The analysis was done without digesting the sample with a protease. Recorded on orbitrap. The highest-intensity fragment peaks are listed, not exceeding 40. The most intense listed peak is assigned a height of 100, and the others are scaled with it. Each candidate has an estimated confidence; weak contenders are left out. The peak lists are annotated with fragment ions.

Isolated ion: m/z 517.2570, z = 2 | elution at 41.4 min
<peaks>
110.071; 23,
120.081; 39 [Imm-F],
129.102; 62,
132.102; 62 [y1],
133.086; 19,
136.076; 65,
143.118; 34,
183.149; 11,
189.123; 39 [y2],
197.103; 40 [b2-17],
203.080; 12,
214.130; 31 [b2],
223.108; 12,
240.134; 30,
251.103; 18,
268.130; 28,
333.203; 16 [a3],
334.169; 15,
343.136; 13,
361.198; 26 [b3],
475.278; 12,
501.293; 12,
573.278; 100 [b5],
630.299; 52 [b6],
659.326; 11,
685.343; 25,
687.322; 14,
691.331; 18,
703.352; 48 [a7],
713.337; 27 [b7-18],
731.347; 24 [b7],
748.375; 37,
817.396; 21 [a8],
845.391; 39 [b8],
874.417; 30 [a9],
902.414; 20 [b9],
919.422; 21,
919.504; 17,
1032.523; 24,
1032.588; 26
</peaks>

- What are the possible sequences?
  1) GRFPDGTNGL | 99%